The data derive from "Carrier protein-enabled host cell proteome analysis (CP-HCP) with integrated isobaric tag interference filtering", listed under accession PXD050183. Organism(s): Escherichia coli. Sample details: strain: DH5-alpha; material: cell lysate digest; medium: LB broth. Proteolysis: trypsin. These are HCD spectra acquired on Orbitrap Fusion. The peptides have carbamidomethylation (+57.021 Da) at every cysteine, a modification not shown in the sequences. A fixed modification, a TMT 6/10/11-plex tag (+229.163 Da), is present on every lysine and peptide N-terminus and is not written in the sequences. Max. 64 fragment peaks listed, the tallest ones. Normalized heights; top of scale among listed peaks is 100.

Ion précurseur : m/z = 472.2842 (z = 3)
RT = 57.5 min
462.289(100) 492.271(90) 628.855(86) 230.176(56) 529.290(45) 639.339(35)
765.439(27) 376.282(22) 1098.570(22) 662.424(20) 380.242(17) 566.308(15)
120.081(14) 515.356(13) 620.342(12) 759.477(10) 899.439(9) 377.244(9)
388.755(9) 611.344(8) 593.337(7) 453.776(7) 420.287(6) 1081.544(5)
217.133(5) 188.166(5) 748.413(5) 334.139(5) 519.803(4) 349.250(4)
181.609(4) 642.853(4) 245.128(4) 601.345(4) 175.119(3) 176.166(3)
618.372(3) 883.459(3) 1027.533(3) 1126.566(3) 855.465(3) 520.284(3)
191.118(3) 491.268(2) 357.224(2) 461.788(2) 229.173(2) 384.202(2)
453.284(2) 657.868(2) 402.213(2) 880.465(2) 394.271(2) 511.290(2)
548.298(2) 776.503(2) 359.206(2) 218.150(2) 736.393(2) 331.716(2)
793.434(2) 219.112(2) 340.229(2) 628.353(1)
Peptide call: FDFPFRK (0.99)
Modifications: only the fixed ones
Elemental formula: C64[13C]8H105N13[15N]2O14
Calculated monoisotopic mass: 1413.8175 Da
Mass error: +9.4 ppm
Explained intensity: 52%
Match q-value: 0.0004
Protein match: Large ribosomal subunit protein uL5 (rplE, P62401)
Residues: 173-179
Species: Escherichia coli
Neutral mass: 1413.831 Da
Ions assigned: y5 2+ (462.289), b2 (492.271), b3 (639.339), y1 (376.282), y3-NH3 (662.424), y4-NH3 2+ (380.242), imm F (120.081), y2-NH3 (515.356), y4-NH3 (759.477), b1 (377.244), y4 2+ (388.755), a3 (611.344), y5-NH3 2+ (453.776), int FP-CO (217.133), y6 2+ (519.803), a1 (349.250), int FP (245.128), b5 (883.459), a5 (855.465), b6 2+ (520.284), y6-NH3 2+ (511.290), int FPFR (548.298), y4 (776.503), b4 (736.393), y3-NH3 2+ (331.716), y3 2+ (340.229)